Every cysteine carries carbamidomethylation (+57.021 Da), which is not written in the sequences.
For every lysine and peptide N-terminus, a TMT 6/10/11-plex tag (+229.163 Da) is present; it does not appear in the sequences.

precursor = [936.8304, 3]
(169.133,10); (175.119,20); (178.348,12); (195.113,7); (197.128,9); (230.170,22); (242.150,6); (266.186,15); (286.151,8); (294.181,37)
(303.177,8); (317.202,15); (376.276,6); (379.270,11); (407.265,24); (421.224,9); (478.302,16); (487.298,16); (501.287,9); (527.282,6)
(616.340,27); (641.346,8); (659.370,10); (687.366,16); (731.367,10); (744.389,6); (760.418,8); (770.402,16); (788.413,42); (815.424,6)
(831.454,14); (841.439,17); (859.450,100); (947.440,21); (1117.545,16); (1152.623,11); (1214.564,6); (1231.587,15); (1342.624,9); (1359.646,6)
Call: SPSWTAPPVIALQNGLSEDEALQR (high)
Monoisotopic mass: 2807.4657 Da | Precursor error: +1.3 ppm | Bonds covered: 15 of 23 | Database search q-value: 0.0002 | Protein match: AN1-type zinc finger protein 2B (ZFAND2B, Q8WV99) | Taxon: Homo sapiens | Residues whose order the peaks leave open: P2-S3, P7-V9, I10-L12, G15-L16, S17-E18, A21-L22
Assigned peaks:
(169.133,10) internal-PV-CO; (175.119,20) y1+; (178.348,12) unassigned; (195.113,7) internal-PP; (197.128,9) internal-PV; (230.170,22) cleaved tag; (242.150,6) internal-LQ; (266.186,15) unassigned; (286.151,8) y2-NH3+; (294.181,37) internal-PPV
(303.177,8) y2+; (317.202,15) b1+; (376.276,6) unassigned; (379.270,11) unassigned; (407.265,24) internal-PPVI; (421.224,9) unassigned; (478.302,16) internal-PPVIA; (487.298,16) y4+; (501.287,9) b3+; (527.282,6) unassigned
(616.340,27) y5+; (641.346,8) unassigned; (659.370,10) a4+; (687.366,16) b4+; (731.367,10) y6+; (744.389,6) unassigned; (760.418,8) a5+; (770.402,16) b5-H2O+; (788.413,42) b5+; (815.424,6) unassigned
(831.454,14) a6+; (841.439,17) b6-H2O+; (859.450,100) b6+; (947.440,21) y8+; (1117.545,16) y10+; (1152.623,11) b9+; (1214.564,6) y11-NH3+; (1231.587,15) y11+; (1342.624,9) y12-NH3+; (1359.646,6) y12+

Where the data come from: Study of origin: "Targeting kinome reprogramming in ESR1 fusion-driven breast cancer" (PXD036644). The study covers Homo sapiens and Mus musculus. Sample details: material: patient-derived xenograft tumor; clinical group: ER-positive breast cancer; fraction: 04. Protein digestion was performed with trypsin. Instrument and fragmentation method: LTQ Orbitrap, HCD.